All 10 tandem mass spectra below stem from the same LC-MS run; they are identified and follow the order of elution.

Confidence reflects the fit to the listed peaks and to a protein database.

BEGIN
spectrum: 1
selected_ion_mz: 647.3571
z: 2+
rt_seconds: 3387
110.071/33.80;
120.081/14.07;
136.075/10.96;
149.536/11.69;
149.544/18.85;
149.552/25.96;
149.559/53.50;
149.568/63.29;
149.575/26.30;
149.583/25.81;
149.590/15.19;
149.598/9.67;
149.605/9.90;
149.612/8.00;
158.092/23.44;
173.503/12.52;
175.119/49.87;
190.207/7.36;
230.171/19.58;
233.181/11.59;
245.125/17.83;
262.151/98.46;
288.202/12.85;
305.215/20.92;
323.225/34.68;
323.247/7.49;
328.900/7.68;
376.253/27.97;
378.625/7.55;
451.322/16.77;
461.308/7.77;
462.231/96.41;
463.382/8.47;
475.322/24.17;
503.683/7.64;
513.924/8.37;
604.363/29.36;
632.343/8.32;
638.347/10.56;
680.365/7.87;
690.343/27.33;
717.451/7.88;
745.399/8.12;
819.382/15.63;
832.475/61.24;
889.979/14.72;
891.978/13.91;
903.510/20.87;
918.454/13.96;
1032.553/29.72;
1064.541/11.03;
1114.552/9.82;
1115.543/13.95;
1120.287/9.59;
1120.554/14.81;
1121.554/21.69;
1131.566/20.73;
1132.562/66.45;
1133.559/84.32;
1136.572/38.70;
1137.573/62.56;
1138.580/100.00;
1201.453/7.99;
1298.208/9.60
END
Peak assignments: y1 +R (175.119) | y2 +S (262.151) | y4 +AE (462.231) | y6 +LD (690.343) | y7 +E (819.382) | y8 +V (918.454) | b1 +(tmtpro)-A (376.253) | b2 +V (475.322) | b3 +E (604.363) | b4 +L (717.451) | b5 +D (832.475) | b6 +A (903.510) | b7 +E (1032.553) | y1-NH3 (158.092) | y2-NH3 (245.125) | p-H2O++ (638.347) | intact tag (305.215)
Peptide: (tmtpro)-AVELDAESR
How sure: 90%
Alternative assignments: none
Calculated monoisotopic mass: 1292.6897 Da
Intensity explained: 36%
Cleavages seen: 8 of 8
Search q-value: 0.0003
Source protein: MIT domain-containing protein 1 (Mitd1, Q8VDV8)

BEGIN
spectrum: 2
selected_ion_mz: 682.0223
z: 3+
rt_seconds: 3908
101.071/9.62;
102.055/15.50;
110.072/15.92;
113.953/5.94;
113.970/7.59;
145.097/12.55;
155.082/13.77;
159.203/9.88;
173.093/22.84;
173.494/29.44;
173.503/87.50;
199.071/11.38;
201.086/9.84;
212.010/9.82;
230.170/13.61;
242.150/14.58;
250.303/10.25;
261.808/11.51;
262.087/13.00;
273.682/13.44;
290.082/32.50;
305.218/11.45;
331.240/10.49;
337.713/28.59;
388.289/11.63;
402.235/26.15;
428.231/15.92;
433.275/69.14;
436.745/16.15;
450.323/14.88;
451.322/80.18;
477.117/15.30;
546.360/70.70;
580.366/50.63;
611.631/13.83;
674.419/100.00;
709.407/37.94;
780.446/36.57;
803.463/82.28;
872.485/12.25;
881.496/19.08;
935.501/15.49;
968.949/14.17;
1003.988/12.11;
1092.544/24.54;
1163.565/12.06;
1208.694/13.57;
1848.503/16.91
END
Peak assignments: y1 +K(tmtpro) (451.322) | y2 +E (580.366) | y3 +E (709.407) | y4 +A (780.446) | y5 +T (881.496) | b1 +(tmtpro)-Q (433.275) | b2 +L (546.360) | b3 +Q (674.419) | b4 +E (803.463) | b6 +C(cam)E (1092.544) | b7 +A (1163.565) | y6-NH3 (935.501) | int AT-CO (145.097) | int AT-H2O (155.082) | int AT (173.093) | int EA (201.086) | int LQ (242.150) | int EC(cam)-CO (262.087) | int EC(cam) (290.082) | imm. Q (101.071) | imm. E (102.055) | intact tag (305.218)
Peptide: (tmtpro)-QLQEC(cam)EATAEEK(tmtpro)
How sure: 99%
Alternative assignments: none
Calculated monoisotopic mass: 2043.0440 Da
Intensity explained: 63%
Cleavages seen: 10 of 11
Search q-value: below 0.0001
Source protein: Mitotic spindle assembly checkpoint protein MAD1 (Mad1l1, Q9WTX8)

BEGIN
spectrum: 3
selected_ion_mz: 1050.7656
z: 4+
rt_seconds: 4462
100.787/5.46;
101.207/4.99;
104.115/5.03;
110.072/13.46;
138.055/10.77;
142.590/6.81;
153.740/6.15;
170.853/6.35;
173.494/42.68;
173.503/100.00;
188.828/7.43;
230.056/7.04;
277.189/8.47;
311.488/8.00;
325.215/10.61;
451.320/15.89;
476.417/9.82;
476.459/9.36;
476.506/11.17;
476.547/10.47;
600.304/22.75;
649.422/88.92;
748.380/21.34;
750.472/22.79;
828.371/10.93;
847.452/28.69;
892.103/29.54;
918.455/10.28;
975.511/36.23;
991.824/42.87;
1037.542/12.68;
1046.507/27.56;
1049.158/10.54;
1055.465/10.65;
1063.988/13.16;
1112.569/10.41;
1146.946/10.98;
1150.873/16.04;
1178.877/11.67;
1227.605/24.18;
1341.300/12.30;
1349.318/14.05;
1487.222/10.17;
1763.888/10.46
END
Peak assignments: y1 +K(tmtpro) (451.320) | y3 +PT (649.422) | y3++ (325.215) | y4 +T (750.472) | y8 (1227.605) | y13++ (1037.542) | b5 (748.380) | b6 +V (847.452) | b7 +Q (975.511) | b8 +H (1112.569) | b9++ +S (600.304) | b17++ (1063.988) | b19+++ +K(tmtpro)D (892.103) | b22++ +IAD (1487.222) | b22+++ (991.824) | b26+++ (1150.873) | b17-NH3++ (1055.465) | p-NH3++++ (1046.507) | imm. H (110.072)
Peptide: (tmtpro)-GEEGAVQHSQQGQENQDK(tmtpro)DIADGC(cam)METPTK(tmtpro)
How sure: 90%
Alternative assignments: none
Calculated monoisotopic mass: 4199.0317 Da
Intensity explained: 57%
Cleavages seen: 11 of 29
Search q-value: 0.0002
Source protein: AHNAK nucleoprotein 2 (Ahnak2, A0A7N9VR94)

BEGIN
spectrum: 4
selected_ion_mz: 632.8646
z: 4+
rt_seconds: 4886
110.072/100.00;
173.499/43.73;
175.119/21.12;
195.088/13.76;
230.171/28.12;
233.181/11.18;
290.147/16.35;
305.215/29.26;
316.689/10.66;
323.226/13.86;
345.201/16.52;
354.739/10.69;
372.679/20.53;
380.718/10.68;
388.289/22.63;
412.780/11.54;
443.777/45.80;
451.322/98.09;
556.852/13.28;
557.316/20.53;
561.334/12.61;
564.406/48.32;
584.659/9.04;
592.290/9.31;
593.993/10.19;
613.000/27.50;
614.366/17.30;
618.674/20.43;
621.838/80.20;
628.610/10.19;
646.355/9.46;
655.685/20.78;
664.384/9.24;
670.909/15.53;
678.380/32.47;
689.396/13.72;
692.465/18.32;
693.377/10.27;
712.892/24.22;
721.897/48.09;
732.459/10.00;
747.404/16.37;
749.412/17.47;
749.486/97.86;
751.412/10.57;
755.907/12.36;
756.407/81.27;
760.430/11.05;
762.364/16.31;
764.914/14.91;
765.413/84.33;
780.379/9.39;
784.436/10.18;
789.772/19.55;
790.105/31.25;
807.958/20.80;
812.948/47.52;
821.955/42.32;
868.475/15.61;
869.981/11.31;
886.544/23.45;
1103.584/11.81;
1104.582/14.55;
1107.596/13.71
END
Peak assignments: y1 +K(tmtpro) (451.322) | y2 +L (564.406) | y3 +Q (692.465) | y4 +G (749.486) | y5 +H (886.544) | y5++ (443.777) | b2++ +(tmtpro)-SK(tmtpro) (412.780) | b4++ +C(cam)E (557.316) | b5++ +E (621.838) | b6++ +L (678.380) | b7++ +S (721.897) | b8++ +S (765.413) | b9++ +L (821.955) | b10+++ +H (593.993) | b11+++ +G (613.000) | b12+++ +Q (655.685) | b13+++ +L (693.377) | y4-NH3 (732.459) | b7-H2O++ (712.892) | b8-H2O++ (756.407) | b9-H2O++ (812.948) | p-NH3++++ (628.610) | int HG (195.088) | imm. H (110.072) | intact tag (305.215)
Peptide: (tmtpro)-SK(tmtpro)C(cam)EELSSLHGQLK(tmtpro)
How sure: 99%
Alternative assignments: none
Calculated monoisotopic mass: 2527.4250 Da
Intensity explained: 63%
Cleavages seen: 11 of 13
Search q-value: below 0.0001

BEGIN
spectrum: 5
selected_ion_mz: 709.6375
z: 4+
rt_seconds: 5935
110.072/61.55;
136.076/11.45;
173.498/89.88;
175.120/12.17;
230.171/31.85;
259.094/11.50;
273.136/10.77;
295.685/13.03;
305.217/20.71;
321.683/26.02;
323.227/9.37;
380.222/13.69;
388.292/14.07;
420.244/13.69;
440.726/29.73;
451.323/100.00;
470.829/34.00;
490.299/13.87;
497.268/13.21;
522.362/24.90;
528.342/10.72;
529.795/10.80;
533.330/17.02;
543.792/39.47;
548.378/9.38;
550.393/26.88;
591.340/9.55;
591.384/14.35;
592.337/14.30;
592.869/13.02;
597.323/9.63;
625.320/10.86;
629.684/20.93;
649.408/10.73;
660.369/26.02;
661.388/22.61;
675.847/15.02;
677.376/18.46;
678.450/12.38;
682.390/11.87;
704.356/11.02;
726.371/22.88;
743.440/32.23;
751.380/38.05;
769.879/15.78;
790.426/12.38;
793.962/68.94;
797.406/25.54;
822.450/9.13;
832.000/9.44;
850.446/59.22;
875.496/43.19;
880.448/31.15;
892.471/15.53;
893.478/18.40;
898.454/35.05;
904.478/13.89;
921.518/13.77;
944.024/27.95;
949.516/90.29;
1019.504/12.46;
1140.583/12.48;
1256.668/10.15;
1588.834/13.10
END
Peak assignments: y1 +K(tmtpro) (451.323) | y3++ +GK(tmtpro) (470.829) | y4++ +D (528.342) | y5++ +E (592.869) | y6++ +L (649.408) | y8++ +GM (743.440) | y9++ +T (793.962) | y10++ +Y (875.496) | y11++ +H (944.024) | y11+++ (629.684) | b2 +(tmtpro)-GQ (490.299) | b3 +T (591.340) | b4 +C(cam) (751.380) | b5 +V (850.446) | b6 +V (949.516) | b7++ +H (543.792) | b8++ +Y (625.320) | b9++ +T (675.847) | b10++ +G (704.356) | b11++ +M (769.879) | a5 (822.450) | a6 (921.518) | imm. H (110.072) | imm. Y (136.076) | intact tag (305.217)
Peptide: (tmtpro)-GQTC(cam)VVHYTGMLEDGK(tmtpro)K(tmtpro)
How sure: 99%
Alternative assignments: none
Calculated monoisotopic mass: 2834.5241 Da
Intensity explained: 51%
Cleavages seen: 14 of 16
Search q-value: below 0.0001
Source protein: Peptidyl-prolyl cis-trans isomerase FKBP1A (Fkbp1a, P26883)

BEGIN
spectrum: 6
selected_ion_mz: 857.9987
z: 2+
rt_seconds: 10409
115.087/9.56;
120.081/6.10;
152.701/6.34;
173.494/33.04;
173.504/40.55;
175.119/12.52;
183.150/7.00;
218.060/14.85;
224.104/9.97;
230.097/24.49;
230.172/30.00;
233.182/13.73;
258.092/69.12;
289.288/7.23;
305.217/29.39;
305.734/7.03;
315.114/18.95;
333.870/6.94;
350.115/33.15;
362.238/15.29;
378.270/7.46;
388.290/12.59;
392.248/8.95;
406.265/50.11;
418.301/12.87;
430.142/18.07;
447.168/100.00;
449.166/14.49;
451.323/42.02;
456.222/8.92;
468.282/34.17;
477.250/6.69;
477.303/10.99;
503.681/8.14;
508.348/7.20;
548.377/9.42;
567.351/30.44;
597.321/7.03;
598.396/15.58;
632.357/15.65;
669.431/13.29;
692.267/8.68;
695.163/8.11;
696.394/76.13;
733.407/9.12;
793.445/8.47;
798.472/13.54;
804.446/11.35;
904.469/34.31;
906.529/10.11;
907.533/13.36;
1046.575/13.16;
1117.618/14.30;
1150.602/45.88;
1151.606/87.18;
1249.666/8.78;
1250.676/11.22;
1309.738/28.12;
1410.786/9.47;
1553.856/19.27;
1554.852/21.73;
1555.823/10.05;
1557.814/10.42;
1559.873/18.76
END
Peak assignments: y1 +K(tmtpro) (451.323) | y2 +F (598.396) | y3 +A (669.431) | y4 +E (798.472) | y9 (1309.738) | b1 +(tmtpro)-T (406.265) | b3 +PE (632.357) | b4 +T (733.407) | b5 +A (804.446) | b7 +LE (1046.575) | b8 +A (1117.618) | a1 (378.270) | imm. F (120.081) | intact tag (305.217)
Peptide: (tmtpro)-TPETALEAFK(tmtpro)
How sure: 99%
Alternative assignments: none
Calculated monoisotopic mass: 1713.9798 Da
Intensity explained: 20%
Cleavages seen: 8 of 9
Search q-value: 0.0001
Source protein: Isoform 5 of Formin-1 (Fmn1, Q05860-5)

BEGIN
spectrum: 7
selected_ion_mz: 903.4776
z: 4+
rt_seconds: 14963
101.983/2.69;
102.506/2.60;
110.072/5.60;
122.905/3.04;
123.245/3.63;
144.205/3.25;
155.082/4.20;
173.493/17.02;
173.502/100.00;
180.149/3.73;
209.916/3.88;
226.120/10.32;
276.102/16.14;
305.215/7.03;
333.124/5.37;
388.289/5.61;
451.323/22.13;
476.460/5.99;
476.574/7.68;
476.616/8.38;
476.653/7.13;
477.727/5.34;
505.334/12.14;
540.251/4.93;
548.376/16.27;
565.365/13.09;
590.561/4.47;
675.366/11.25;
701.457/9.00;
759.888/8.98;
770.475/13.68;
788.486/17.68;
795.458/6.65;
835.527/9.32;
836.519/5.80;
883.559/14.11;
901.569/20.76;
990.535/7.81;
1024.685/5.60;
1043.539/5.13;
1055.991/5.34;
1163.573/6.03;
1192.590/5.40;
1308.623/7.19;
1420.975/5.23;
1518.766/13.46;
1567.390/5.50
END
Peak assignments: y1 +K(tmtpro) (451.323) | y2 +N (565.365) | y4 +TE (795.458) | y9 (1308.623) | y11 +PI (1518.766) | y11++ (759.888) | b2 +(tmtpro)-IS (505.334) | b4 +PV (701.457) | b5 +S (788.486) | b6 +L (901.569) | b16++ (990.535) | b5-H2O (770.475) | b6-H2O (883.559) | int C(cam)AT (333.124) | imm. H (110.072) | intact tag (305.215)
Peptide: (tmtpro)-ISPVSLPQC(cam)ATGEVVHIPIGPEDDTENK(tmtpro)
How sure: 90%
Alternative assignments: none
Calculated monoisotopic mass: 3609.8846 Da
Intensity explained: 38%
Cleavages seen: 10 of 27
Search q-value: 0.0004
Source protein: Proliferation marker protein Ki-67 (Mki67, E9PVX6)

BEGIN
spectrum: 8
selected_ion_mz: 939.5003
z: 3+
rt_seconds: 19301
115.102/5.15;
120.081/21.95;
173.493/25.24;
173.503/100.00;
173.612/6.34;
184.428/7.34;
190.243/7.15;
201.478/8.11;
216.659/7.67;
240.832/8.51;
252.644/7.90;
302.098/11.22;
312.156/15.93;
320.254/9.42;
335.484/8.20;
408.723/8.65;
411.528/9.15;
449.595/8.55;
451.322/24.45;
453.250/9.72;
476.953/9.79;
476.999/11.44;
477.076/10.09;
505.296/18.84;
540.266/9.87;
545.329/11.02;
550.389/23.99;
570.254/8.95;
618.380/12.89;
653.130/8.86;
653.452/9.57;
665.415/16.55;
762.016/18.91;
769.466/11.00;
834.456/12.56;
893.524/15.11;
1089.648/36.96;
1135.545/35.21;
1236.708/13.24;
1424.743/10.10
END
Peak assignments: y1 +K(tmtpro) (451.322) | y2 +V (550.389) | y3 +D (665.415) | y5 +DL (893.524) | y7 +PV (1089.648) | y7++ (545.329) | y8 +F (1236.708) | b2 +(tmtpro)-EA (505.296) | b3 +L (618.380) | b5 +TD (834.456) | b8 +ADD (1135.545) | int DAD (302.098) | int PVD (312.156) | int PVDLD (540.266) | imm. F (120.081)
Peptide: (tmtpro)-EALTDADDFGLQFPVDLDVK(tmtpro)
How sure: 99%
Alternative assignments: none
Calculated monoisotopic mass: 2815.4777 Da
Intensity explained: 45%
Cleavages seen: 10 of 19
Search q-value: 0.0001
Source protein: Phospholipid scramblase 3 (Plscr3, Q9JIZ9)

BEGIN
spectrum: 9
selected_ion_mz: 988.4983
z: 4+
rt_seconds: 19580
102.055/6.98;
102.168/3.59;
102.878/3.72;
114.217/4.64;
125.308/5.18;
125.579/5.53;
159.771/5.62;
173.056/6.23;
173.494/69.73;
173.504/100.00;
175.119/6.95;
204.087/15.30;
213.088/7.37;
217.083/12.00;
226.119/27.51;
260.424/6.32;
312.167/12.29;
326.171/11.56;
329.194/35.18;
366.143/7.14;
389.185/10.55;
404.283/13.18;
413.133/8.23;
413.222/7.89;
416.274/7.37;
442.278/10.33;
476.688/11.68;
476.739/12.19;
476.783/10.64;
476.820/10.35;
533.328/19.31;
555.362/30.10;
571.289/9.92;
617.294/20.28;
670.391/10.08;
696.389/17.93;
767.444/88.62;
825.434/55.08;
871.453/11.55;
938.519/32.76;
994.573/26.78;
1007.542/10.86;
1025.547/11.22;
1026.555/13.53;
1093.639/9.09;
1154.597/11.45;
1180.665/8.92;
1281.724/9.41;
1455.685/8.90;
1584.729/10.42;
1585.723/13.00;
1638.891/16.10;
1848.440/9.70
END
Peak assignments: y1 +R (175.119) | y3 +PG (329.194) | y4 +L (442.278) | y5 +L (555.362) | y6 +D (670.391) | y7 +P (767.444) | y9 +NI (994.573) | y10 +V (1093.639) | y11 +S (1180.665) | y12 +T (1281.724) | b1 +(tmtpro)-V (404.283) | b2 +E (533.328) | b3 +Y (696.389) | b4 +E (825.434) | b5 +L (938.519) | b6 +S (1025.547) | b7 +E (1154.597) | b10 +EGD (1455.685) | b11 +E (1584.729) | y3-NH3 (312.167) | b6-H2O (1007.542) | int GD (173.056) | int PD (213.088) | int SE (217.083) | int PQ (226.119) | int DLP (326.171) | int PQY (389.185) | int PQYLD (617.294) | imm. E (102.055) | b6 isotope (1026.555) | b11 isotope (1585.723)
Peptide: (tmtpro)-VEYELSEEGDEPQYLDLPSTATSVNIPDLLPGR
How sure: 99%
Alternative assignments: none
Calculated monoisotopic mass: 3949.9645 Da
Intensity explained: 62%
Cleavages seen: 19 of 32
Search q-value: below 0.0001
Source protein: Fibronectin (Fn1, P11276)

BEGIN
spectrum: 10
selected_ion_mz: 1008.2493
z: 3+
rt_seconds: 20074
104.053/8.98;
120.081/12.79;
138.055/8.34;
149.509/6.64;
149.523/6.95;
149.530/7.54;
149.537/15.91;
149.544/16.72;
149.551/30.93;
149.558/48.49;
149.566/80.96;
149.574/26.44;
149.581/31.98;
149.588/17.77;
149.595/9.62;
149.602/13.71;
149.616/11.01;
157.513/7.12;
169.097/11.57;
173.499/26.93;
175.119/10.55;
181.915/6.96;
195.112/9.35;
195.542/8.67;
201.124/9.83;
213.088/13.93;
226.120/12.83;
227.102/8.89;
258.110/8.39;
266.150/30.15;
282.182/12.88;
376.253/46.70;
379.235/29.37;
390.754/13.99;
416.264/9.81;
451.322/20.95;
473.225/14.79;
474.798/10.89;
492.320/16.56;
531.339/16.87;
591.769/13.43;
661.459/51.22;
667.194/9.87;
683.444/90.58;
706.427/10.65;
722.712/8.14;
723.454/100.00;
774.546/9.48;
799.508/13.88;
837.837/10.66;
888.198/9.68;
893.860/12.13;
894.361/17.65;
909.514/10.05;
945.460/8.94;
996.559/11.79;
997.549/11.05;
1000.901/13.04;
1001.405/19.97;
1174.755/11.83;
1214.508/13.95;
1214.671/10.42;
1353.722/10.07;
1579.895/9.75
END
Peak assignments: y1 +R (175.119) | y3 +IQ (416.264) | y6 +PPL (723.454) | y8 +GE (909.514) | y9 +S (996.559) | b1 +(tmtpro)-A (376.253) | b4 +PPL (683.444) | b9 (1174.755) | y6-NH3 (706.427) | int PPA (266.150) | int PAL (282.182) | int LPPA (379.235) | int PPALL (492.320)
Peptide: (tmtpro)-APPLPPALLPALSQLQDSGEPPLIQR
How sure: 90%
Alternative assignments: none
Calculated monoisotopic mass: 3021.7187 Da
Intensity explained: 33%
Cleavages seen: 8 of 25
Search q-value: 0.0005
Source protein: Rho guanine nucleotide exchange factor 40 (Arhgef40, Q3UPH7)

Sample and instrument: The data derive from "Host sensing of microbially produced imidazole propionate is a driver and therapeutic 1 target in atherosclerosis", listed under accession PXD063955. This one is from Mus musculus. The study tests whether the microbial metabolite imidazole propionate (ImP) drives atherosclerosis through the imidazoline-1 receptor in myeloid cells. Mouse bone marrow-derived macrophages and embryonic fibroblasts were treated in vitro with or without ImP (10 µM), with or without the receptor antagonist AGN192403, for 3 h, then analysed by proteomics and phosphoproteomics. Digestion of the proteins employed trypsin. Instrument: Orbitrap Fusion (fragmentation by HCD).